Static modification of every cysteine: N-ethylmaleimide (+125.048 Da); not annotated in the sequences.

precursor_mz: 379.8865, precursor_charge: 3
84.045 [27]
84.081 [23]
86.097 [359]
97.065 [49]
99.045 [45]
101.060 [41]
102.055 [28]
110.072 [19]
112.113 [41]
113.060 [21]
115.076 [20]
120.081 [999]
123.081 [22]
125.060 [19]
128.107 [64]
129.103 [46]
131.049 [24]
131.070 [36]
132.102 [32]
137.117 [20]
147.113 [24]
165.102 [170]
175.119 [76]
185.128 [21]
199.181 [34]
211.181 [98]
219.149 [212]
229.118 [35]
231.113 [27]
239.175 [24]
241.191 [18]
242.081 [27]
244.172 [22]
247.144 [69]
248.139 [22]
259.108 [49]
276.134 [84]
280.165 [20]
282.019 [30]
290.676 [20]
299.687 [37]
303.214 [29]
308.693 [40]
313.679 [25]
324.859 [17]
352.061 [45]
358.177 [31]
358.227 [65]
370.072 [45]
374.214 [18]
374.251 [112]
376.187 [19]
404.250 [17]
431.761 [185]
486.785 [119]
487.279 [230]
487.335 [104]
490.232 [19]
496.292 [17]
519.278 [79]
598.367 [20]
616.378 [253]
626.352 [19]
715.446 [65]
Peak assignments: {"175.12": "y1 +R", "303.21": "y2 +K", "374.25": "y3 +A", "487.34": "y4 +L", "244.17": "y4^2+", "616.38": "y5 +E", "308.69": "y5^2+", "715.45": "y6 +V", "358.23": "y6^2+", "431.76": "y7^2+ +F", "276.13": "b2 +FQ", "598.37": "y5-18", "299.69": "y5-18^2+", "486.79": "y8-18^2+", "487.28": "y8-17^2+", "259.11": "b2-17", "248.14": "a2", "374.21": "prec-17^3+", "185.13": "int. LA", "219.15": "int. FV-28", "229.12": "int. VE", "247.14": "int. FV", "358.18": "int. FVE-18", "376.19": "int. FVE", "84.05": "E-18 immonium", "84.08": "K-17 immonium", "86.10": "L/I immonium", "102.06": "E immonium", "120.08": "F immonium"}
Rank 1: FQFVELAKR
How sure: very strong
Theoretical neutral mass: 1136.6342 Da
Matched intensity: 72%
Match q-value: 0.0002
Order taken from the database: F1-Q2

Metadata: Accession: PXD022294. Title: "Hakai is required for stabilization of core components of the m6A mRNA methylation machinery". organism=Drosophila melanogaster. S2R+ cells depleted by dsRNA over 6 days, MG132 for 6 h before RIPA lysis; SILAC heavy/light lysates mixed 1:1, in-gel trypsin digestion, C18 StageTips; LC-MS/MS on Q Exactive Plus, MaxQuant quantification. Experimental condition: strain: S2R+; material: cells; silac mix: Hakai knockdown (heavy) vs lacZ control knockdown (light), forward. Cleaved with trypsin. The fragmentation method was HCD, and the measurements were made on Q Exactive Plus.